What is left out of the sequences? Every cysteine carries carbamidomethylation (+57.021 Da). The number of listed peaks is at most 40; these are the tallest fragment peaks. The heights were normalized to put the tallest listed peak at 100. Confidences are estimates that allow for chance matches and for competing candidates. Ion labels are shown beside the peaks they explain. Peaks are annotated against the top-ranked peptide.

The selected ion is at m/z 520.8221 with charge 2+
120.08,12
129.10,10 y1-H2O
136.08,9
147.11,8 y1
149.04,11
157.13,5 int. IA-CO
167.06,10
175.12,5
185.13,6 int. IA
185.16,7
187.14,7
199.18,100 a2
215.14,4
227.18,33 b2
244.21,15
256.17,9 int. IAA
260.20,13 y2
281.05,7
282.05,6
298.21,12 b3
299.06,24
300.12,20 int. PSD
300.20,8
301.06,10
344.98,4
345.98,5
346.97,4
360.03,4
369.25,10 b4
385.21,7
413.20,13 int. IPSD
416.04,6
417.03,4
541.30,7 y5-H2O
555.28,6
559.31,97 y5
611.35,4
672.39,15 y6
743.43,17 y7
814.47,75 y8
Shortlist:
1. LIAAIPSDLK (0.99)
Molecular formula: C48H85N11O14; Calculated mass: 1039.6277 Da; Precursor error: +1.8 ppm; Explained intensity: 71%; Protein: Uncharacterized protein (EHI_035430, C4LXX4); Organism: Entamoeba histolytica; Neutral mass: 1039.630 Da

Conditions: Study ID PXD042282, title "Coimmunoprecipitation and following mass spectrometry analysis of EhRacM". The sample derives from Entamoeba histolytica HM-1:IMSS. Proteolysis: trypsin. The peptides were measured on Orbitrap Fusion Lumos.